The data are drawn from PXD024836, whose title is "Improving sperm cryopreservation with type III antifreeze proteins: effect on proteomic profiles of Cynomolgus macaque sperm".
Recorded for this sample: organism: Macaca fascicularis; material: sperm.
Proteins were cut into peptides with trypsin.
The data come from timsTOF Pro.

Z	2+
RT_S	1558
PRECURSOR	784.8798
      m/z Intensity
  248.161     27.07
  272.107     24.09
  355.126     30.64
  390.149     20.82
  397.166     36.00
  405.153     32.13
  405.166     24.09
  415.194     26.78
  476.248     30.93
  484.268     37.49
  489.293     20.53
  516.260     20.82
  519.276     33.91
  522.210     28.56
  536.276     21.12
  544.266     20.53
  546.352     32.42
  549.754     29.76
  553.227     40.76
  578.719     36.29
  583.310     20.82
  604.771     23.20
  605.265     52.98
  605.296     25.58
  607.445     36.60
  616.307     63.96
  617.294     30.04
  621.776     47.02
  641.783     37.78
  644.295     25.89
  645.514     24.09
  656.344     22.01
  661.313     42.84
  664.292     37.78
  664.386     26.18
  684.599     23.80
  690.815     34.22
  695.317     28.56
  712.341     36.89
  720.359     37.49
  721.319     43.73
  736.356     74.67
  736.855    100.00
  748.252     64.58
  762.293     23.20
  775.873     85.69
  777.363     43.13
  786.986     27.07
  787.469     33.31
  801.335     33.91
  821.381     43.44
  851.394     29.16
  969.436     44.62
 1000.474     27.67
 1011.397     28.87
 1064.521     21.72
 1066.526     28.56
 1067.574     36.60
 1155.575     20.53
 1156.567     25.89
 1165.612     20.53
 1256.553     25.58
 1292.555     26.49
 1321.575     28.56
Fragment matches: 248.161: y2, 415.194: b4, 489.293: y4, 604.771: b12^2, 661.313: b13^2, 736.356: y14^2, 736.855: y14^2 iso1, 775.873: p-18^2
Ranking:
* PPGYVGHEEGGQLTK - 25%
Observed mass: 1567.745 Da